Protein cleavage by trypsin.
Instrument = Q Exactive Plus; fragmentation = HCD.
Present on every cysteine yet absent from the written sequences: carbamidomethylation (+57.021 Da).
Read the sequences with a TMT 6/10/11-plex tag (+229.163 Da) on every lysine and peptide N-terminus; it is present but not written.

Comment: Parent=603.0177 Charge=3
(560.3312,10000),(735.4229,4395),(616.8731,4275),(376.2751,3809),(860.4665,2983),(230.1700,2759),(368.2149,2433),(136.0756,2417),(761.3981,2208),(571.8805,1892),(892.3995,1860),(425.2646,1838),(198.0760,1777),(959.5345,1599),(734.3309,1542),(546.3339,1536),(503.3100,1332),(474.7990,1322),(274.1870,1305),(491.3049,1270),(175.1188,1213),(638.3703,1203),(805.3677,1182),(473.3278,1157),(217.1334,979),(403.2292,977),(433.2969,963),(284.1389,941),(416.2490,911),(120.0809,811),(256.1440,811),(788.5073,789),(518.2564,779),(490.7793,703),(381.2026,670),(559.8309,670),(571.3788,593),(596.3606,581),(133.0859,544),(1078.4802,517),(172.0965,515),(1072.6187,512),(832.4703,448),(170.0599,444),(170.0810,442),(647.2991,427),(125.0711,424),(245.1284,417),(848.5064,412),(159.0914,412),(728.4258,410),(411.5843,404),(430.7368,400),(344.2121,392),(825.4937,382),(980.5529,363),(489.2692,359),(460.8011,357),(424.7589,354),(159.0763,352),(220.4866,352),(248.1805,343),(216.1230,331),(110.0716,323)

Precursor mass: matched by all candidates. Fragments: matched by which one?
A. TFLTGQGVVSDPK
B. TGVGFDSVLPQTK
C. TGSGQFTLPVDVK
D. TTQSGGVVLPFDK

D fits best.

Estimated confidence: firm
Identified fragments:
mz,ion
735.4229,y4
376.2751,y1
860.4665,b7
230.1700,intact tag
368.2149,y4^2+
761.3981,b6
959.5345,b8
491.3049,y2
638.3703,y3
217.1334,int PF-CO
120.0809,imm(F)
1072.6187,b9
832.4703,a7
245.1284,int PF
848.5064,y5
424.7589,y5^2+